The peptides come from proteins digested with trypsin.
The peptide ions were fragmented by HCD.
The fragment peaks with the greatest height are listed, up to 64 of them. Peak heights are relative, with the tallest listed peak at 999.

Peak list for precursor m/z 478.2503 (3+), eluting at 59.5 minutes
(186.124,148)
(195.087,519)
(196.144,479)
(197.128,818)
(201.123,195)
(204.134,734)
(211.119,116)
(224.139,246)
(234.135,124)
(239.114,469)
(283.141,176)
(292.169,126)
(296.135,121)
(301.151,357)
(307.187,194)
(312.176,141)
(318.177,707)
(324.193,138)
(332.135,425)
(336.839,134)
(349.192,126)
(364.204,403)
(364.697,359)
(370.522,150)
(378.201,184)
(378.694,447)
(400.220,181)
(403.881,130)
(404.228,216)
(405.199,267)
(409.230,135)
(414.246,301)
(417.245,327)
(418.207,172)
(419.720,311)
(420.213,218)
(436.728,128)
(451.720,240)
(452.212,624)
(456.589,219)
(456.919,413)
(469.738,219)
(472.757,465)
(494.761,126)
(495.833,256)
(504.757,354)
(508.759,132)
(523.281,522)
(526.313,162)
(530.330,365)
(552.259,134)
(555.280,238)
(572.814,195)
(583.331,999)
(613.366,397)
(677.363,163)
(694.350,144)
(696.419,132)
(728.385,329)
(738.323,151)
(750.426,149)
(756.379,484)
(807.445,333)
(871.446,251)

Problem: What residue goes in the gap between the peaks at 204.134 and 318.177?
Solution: The spacing of 114.043 matches asparagine (N), whose residue mass is 114.043.

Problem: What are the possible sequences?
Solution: (pyro)-QLVTHGHM(ox)LVNGK
Probability: 99%
Other possibilities: none

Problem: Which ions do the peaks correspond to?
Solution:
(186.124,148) y2-H2O
(195.087,519) none
(196.144,479) none
(197.128,818) a2
(201.123,195) none
(204.134,734) y2
(211.119,116) none
(224.139,246) none
(234.135,124) none
(239.114,469) none
(283.141,176) none
(292.169,126) none
(296.135,121) internal THG
(301.151,357) y3-NH3
(307.187,194) none
(312.176,141) none
(318.177,707) y3
(324.193,138) b3
(332.135,425) none
(336.839,134) none
(349.192,126) none
(364.204,403) none
(364.697,359) none
(370.522,150) y10^3+
(378.201,184) none
(378.694,447) b7^2+
(400.220,181) y4-NH3
(403.881,130) none
(404.228,216) none
(405.199,267) none
(409.230,135) none
(414.246,301) none
(417.245,327) y4
(418.207,172) none
(419.720,311) none
(420.213,218) none
(436.728,128) none
(451.720,240) none
(452.212,624) b8^2+
(456.589,219) none
(456.919,413) parent-CH4SO^3+
(469.738,219) none
(472.757,465) y9-CH4SO^2+
(494.761,126) none
(495.833,256) none
(504.757,354) y9^2+
(508.759,132) b9^2+
(523.281,522) y10-CH4SO^2+
(526.313,162) none
(530.330,365) y5
(552.259,134) none
(555.280,238) y10^2+
(572.814,195) none
(583.331,999) none
(613.366,397) y6-CH4SO
(677.363,163) y6
(694.350,144) none
(696.419,132) none
(728.385,329) a7
(738.323,151) none
(750.426,149) y7-CH4SO
(756.379,484) b7
(807.445,333) y8-CH4SO
(871.446,251) y8